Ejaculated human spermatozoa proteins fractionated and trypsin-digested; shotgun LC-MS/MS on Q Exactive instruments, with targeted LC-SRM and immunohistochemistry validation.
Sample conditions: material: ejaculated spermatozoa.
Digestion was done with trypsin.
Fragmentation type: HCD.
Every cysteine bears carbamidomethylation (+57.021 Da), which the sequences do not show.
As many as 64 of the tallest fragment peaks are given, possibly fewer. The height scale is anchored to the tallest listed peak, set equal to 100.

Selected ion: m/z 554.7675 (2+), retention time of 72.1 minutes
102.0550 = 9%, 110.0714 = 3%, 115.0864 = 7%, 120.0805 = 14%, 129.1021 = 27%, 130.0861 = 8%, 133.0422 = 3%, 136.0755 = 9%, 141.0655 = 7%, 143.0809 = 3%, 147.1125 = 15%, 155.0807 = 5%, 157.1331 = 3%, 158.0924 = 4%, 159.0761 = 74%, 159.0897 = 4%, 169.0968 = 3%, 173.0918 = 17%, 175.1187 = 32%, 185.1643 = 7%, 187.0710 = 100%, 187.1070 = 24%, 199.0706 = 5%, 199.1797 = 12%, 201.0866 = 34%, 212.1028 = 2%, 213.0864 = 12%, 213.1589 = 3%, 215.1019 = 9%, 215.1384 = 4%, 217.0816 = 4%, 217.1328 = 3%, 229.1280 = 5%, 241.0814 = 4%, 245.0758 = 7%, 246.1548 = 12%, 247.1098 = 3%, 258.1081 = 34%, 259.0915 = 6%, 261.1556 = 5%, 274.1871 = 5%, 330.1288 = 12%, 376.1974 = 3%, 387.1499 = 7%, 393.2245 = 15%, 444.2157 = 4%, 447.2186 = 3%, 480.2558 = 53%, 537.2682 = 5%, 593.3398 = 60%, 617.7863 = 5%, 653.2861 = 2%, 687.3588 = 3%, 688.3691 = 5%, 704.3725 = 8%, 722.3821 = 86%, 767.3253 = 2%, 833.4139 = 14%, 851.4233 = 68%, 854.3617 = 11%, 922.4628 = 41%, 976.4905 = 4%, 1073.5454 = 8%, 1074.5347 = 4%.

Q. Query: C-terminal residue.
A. The residue is arginine (R).

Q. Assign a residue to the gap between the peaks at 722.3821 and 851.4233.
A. The difference is 129.0412, which corresponds to glutamate (E), residue mass 129.0426.

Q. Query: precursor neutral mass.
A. Using (m/z − 1.00728) × 2, the mass is 1107.520 Da.

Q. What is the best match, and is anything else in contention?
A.
1) DAAEELSFAR	0.99

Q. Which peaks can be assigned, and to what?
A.
102.0550 → E immonium
115.0864 → internal AA-CO
120.0805 → F immonium
143.0809 → internal AA
158.0924 → y1-NH3
159.0761 → a2
173.0918 → internal AE-CO
175.1187 → y1
187.0710 → b2
201.0866 → internal AE
229.1280 → y2-NH3
241.0814 → internal EE-H2O
246.1548 → y2
258.1081 → b3
259.0915 → internal EE
330.1288 → internal AEE
376.1974 → y3-NH3
387.1499 → b4
393.2245 → y3
480.2558 → y4
593.3398 → y5
704.3725 → y6-H2O
722.3821 → y6
833.4139 → y7-H2O
851.4233 → y7
922.4628 → y8